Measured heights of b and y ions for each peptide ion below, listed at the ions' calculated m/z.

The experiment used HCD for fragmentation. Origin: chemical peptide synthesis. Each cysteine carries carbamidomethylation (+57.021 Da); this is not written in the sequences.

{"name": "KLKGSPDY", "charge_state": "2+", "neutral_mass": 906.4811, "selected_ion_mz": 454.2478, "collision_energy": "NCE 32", "MZ": [182.0812, 242.1863, 297.1081, 306.1974, 363.7109, 370.2813, 394.1609, 427.3027, 481.1929, 514.3348, 611.3875, 666.3093, 726.4145, 779.3934], "intensity": [999, 174, 221, 93, 337, 105, 558, 58, 58, 349, 46, 337, 674, 453], "annotation": ["y1", "b2", "y2", "b6++", "b7++", "b3", "y3", "b4", "y4", "b5", "b6", "y6", "b7", "y7"]}

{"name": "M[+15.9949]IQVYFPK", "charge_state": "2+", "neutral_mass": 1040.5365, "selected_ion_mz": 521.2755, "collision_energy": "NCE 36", "MZ": [147.1128, 244.1656, 261.1267, 389.1853, 391.2340, 488.2537, 554.2973, 653.3657, 781.4243, 894.5084], "intensity": [230, 999, 120, 130, 210, 70, 180, 130, 200, 20], "annotation": ["y1", "y2", "b2", "b3", "y3", "b4", "y4", "y5", "y6", "y7"]}

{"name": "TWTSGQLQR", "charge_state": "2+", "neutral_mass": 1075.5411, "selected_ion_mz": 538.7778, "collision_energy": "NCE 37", "MZ": [175.1190, 288.1343, 303.1775, 416.2616, 544.3202, 601.3416, 688.3737, 789.4213, 975.5007], "intensity": [100, 210, 50, 50, 40, 150, 350, 999, 20], "annotation": ["y1", "b2", "y2", "y3", "y4", "y5", "y6", "y7", "y8"]}

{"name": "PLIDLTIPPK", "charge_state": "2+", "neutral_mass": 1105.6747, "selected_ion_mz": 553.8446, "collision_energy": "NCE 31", "MZ": [147.1128, 211.1441, 244.1656, 324.2282, 341.2183, 439.2551, 454.3024, 552.3392, 555.3501, 653.3868, 668.4341, 766.4709, 783.4611, 896.5452, 1009.6292], "intensity": [50, 430, 130, 50, 999, 130, 40, 40, 30, 70, 70, 40, 200, 390, 130], "annotation": ["y1", "b2", "y2", "b3", "y3", "b4", "y4", "b5", "y5", "b6", "y6", "b7", "y7", "y8", "y9"]}

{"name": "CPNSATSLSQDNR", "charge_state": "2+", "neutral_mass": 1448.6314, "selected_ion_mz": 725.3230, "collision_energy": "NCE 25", "MZ": [175.1190, 258.0907, 289.1619, 372.1336, 404.1888, 459.1656, 530.2028, 532.2474, 596.7812, 619.2794, 631.2504, 645.3077, 718.2825, 732.3635, 819.3955, 831.3665, 918.3986, 920.4432, 991.4803, 1046.4572, 1078.5123, 1161.4841, 1192.5553, 1275.5270], "intensity": [62, 229, 416, 270, 146, 291, 333, 146, 125, 728, 166, 416, 62, 291, 603, 104, 42, 999, 500, 42, 375, 146, 270, 21], "annotation": ["y1", "b2", "y2", "b3", "y3", "b4", "b5", "y4", "y11++", "y5", "b6", "y12++", "b7", "y6", "y7", "b8", "b9", "y8", "y9", "b10", "y10", "b11", "y11", "b12"]}

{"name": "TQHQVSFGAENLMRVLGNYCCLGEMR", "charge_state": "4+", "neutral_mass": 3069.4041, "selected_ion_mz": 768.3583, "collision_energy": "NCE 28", "MZ": [175.1190, 230.1135, 303.1574, 306.1594, 367.1725, 383.1727, 435.2020, 443.2143, 463.1881, 492.2235, 495.2310, 533.9280, 543.2542, 544.7197, 566.9509, 594.2994, 600.2756, 605.3076, 656.8177, 681.3315, 716.0215, 748.3445, 765.3382, 800.3884, 814.3787, 828.3999, 849.9227, 879.8990, 885.4213, 906.4647, 925.3688, 934.9754, 936.4410, 956.4584, 991.9969, 993.4625, 1057.9838, 1073.5286, 1085.5011, 1088.4321, 1122.0131, 1153.5438, 1199.5439, 1202.4751, 1259.4966], "intensity": [160, 50, 30, 280, 120, 60, 140, 70, 110, 999, 150, 90, 50, 50, 30, 270, 100, 509, 110, 100, 60, 30, 939, 130, 70, 100, 280, 390, 110, 320, 490, 160, 150, 110, 420, 310, 100, 180, 80, 90, 70, 40, 40, 30, 70], "annotation": ["y1", "b2", "y5++", "y2", "b3", "y6++", "y3", "b8++", "y7++", "y4", "b4", "b14+++", "b10++", "y8++", "b15+++", "b5", "b11++", "y5", "b12++", "b6", "b19+++", "y19+++", "y6", "b14++", "y13++", "b7", "b15++", "y14++", "b8", "b16++", "y7", "b17++", "y15++", "b9", "b18++", "y16++", "y17++", "b19++", "b10", "y8", "y19++", "b20++", "b11", "y9", "y10"]}

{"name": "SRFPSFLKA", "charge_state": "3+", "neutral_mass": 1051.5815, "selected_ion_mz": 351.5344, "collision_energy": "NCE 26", "MZ": [196.1080, 218.1499, 239.6548, 244.1404, 244.6344, 288.1505, 331.2340, 331.6972, 391.2088, 478.3024, 482.2742, 483.2820, 565.3344, 575.2936, 722.3621], "intensity": [20, 400, 40, 400, 10, 20, 210, 30, 999, 200, 50, 10, 140, 210, 20], "annotation": ["b3++", "y2", "y4++", "b2", "b4++", "b5++", "y3", "y6++", "b3", "y4", "b8++", "y8++", "y5", "b5", "b6"]}

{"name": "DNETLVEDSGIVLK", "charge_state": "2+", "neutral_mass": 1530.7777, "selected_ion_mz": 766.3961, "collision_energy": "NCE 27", "MZ": [147.1128, 230.0771, 260.1969, 359.1198, 359.2653, 460.1674, 472.3493, 529.3708, 573.2515, 616.4028, 672.3199, 731.4298, 801.3625, 860.4724, 959.5408, 1072.6249, 1173.6725, 1302.7151], "intensity": [80, 300, 110, 200, 150, 200, 20, 50, 140, 140, 80, 220, 20, 749, 999, 420, 330, 60], "annotation": ["y1", "b2", "y2", "b3", "y3", "b4", "y4", "y5", "b5", "y6", "b6", "y7", "b7", "y8", "y9", "y10", "y11", "y12"]}

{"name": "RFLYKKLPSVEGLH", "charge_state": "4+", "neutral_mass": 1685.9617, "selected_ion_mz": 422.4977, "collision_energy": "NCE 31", "MZ": [156.0768, 269.1608, 277.6503, 326.1823, 327.1906, 369.6927, 378.5659, 418.7607, 455.2249, 475.3027, 511.3047, 523.8291, 554.2933, 567.3452, 616.8793, 641.3253, 692.4034, 708.4191, 709.9114, 738.3781, 836.5141, 949.5982], "intensity": [999, 80, 10, 240, 30, 50, 20, 50, 340, 120, 40, 20, 90, 120, 20, 50, 20, 70, 20, 40, 30, 30], "annotation": ["y1", "y2", "y5++", "y3", "y9+++", "y7++", "b9+++", "b6++", "y4", "b7++", "b13+++", "b8++", "y5", "b9++", "b10++", "y6", "y12++", "b5", "b12++", "y7", "b6", "b7"]}

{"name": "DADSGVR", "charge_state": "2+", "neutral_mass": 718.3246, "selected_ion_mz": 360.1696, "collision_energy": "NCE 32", "MZ": [175.1190, 187.0713, 274.1874, 302.0983, 331.2088, 418.2408, 533.2678, 604.3049], "intensity": [360, 350, 60, 40, 280, 999, 929, 50], "annotation": ["y1", "b2", "y2", "b3", "y3", "y4", "y5", "y6"]}